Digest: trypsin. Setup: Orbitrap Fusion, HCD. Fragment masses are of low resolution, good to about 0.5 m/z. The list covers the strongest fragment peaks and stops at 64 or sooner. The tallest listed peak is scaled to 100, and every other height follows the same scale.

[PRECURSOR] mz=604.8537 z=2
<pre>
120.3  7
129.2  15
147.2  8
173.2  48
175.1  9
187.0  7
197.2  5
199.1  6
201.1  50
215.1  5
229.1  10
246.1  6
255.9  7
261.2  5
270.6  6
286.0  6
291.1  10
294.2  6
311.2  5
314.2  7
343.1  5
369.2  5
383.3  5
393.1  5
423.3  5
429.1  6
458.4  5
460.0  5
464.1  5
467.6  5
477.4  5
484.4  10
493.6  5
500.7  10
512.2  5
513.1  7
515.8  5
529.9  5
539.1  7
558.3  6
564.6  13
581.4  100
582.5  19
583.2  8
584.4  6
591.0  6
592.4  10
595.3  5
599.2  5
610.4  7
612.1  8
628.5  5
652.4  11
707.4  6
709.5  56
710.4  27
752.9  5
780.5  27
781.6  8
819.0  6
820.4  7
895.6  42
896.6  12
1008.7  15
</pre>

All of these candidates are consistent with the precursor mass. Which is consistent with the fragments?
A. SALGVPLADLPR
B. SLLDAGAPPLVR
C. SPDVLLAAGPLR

SLLDAGAPPLVR (B). b and y ion matches: 5 for A, 13 for B and 4 for C.

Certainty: 99%
Assigned peaks:
y5: 581.4
y7: 709.5
b2: 201.1
a2: 173.2
y9: 895.6
y8: 780.5
y7 isotope: 710.4
y5 isotope: 582.5
y10: 1008.7
y9 isotope: 896.6
y6: 652.4
y4: 484.4
y1: 175.1
y8 isotope: 781.6
b7-H2O: 610.4
b8-H2O: 707.4
b7: 628.5